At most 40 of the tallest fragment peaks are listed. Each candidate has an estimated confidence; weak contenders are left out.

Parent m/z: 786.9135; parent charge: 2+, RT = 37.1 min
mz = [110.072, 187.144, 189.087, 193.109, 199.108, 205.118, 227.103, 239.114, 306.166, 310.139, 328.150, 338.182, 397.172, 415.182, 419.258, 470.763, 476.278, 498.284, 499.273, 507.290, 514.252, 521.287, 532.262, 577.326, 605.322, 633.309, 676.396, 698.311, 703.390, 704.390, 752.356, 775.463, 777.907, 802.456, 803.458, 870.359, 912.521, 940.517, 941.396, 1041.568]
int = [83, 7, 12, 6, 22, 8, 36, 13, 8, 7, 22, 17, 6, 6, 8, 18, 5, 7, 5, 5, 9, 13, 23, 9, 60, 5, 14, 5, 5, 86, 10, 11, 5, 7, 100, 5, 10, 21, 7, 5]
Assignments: b5 at 803.458, b4 at 704.390, imm(H) at 110.072, b3 at 605.322, internal PE at 227.103, y5 at 532.262, internal TPE at 328.150, internal TP at 199.108, b6 at 940.517, b6++ at 470.763, internal VHT at 338.182, a4 at 676.396, b7++ at 521.287, internal HT at 239.114, internal TS at 189.087, a5 at 775.463, a6 at 912.521, y7-H2O at 752.356, a3 at 577.326, y5-H2O at 514.252, y3 at 306.166, y2 at 205.118, b1 at 419.258, internal TPE-H2O at 310.139, internal PETS at 415.182, precursor-H2O++ at 777.907, b2 at 476.278, y6 at 633.309, b7 at 1041.568
Rank 1: (+304.21)-NGEVVHTPETSV
Reliability: very strong
Chemical formula: C61[13C]7H110N16[15N]2O24
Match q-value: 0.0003
Protein: Monocarboxylate transporter 4 (SLC16A3, O15427)
Residues: 454-465
Species: Homo sapiens
Stretches of unproven order: P8-E9, S11-V12

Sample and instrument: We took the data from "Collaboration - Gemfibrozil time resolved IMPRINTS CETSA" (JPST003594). The origin of the sample is Homo sapiens. Recorded for this sample: strain: PC3; fraction: 18. Protease for the digest: trypsin. Acquired on Q Exactive with HCD.